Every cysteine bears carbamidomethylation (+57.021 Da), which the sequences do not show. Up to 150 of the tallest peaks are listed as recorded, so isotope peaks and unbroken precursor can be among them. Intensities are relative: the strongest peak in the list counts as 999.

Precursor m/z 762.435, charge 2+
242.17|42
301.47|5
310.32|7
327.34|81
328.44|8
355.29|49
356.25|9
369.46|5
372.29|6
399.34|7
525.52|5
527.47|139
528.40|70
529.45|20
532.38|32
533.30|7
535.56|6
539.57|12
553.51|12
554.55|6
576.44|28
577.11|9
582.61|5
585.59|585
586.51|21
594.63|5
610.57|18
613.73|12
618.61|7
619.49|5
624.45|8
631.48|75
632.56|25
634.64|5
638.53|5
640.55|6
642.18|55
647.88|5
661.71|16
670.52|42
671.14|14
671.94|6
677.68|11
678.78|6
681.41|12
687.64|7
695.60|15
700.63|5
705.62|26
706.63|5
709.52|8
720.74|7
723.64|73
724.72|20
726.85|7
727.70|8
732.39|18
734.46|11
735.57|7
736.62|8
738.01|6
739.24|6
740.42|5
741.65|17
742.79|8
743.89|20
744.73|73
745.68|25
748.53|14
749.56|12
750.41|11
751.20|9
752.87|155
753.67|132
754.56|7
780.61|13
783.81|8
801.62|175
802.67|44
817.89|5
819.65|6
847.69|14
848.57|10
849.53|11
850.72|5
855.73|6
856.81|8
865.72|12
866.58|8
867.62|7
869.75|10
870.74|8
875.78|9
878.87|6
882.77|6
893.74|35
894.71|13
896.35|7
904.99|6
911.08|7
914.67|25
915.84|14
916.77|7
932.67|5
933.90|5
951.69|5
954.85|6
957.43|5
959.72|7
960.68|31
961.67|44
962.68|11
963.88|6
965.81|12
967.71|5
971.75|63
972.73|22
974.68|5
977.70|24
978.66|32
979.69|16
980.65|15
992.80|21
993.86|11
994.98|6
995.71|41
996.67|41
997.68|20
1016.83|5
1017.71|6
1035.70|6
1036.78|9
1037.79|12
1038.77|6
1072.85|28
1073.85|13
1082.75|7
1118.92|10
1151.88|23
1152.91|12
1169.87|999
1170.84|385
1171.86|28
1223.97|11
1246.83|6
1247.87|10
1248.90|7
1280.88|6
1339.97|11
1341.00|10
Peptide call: ALGLPTGLGIVCAGPK
Estimated confidence: 99%
Modified residues: only the fixed ones | Bonds covered: 10 of 15
What each peak is:
532.38 y5
631.48 y6 +V
744.73 y7 +I
801.62 y8 +G
914.67 y9 +L
971.75 y10 +G
1072.85 y11 +T
1169.87 y12 +P
585.59 y12²⁺
642.18 y13²⁺ +L
670.52 y14²⁺ +G
723.64 b8
893.74 b10 +GI
992.80 b11 +V
1151.88 y12-H2O
705.62 b8-H2O
327.34 a4
533.30 y5 iso1
632.56 y6 iso1
706.63 b8-H2O iso1
724.72 b8 iso1
745.68 y7 iso1
802.67 y8 iso1
894.71 b10 iso1
915.84 y9 iso1
972.73 y10 iso1
993.86 b11 iso1
1073.85 y11 iso1
1170.84 y12 iso1

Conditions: The sample was obtained from Selaginella moellendorffii. Recorded for this sample: run type: fraction series; material: green tissue; extract: native protein extract, size exclusion chromatography; fraction: SEC fraction 30. The digest was prepared with trypsin. Instrument = Orbitrap Fusion Lumos. Fragment masses are of low resolution, good to about 0.5 m/z.